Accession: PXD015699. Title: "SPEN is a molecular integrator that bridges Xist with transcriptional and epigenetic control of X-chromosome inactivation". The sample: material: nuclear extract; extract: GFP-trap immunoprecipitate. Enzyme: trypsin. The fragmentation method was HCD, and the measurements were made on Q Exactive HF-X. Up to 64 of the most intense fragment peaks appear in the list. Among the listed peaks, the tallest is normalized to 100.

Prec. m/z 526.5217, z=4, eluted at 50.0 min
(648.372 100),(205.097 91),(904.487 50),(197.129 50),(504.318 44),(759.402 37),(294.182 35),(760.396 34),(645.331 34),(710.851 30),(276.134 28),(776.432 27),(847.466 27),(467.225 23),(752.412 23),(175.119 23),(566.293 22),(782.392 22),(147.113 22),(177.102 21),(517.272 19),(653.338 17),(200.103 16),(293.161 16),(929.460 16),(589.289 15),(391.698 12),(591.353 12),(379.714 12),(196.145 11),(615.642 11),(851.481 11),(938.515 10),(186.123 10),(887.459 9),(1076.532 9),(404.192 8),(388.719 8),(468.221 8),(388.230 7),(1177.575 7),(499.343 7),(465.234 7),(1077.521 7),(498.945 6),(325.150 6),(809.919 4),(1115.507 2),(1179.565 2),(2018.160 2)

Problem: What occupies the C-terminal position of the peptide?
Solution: That is arginine (R).

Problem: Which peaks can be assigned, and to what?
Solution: 175.12 y1 +R; 388.23 y3 +NV; 517.27 y4 +E; 645.33 y5 +Q; 782.39 y6 +H; 391.70 y6^2+; 929.46 y7 +F; 465.23 y7^2+; 1076.53 y8 +F; 1177.58 y9 +T; 589.29 y9^2+; 653.34 y10^2+ +K; 710.85 y11^2+ +D; 809.92 y13^2+ +VV; 467.23 b4-H2O; 566.29 b5-H2O

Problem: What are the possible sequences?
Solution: QIENVVDKTFFHQENVR (prob. 99%)

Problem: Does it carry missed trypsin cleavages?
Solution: 1 left uncut: after K8.

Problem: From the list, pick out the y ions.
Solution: y1, y3, y4, y5, y6, y7, y8, y9, y10, y11 and y13.

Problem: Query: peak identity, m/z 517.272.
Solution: At m/z 517.272 the ion is y4, which denotes the last 4 residues (ENVR), charge 1+.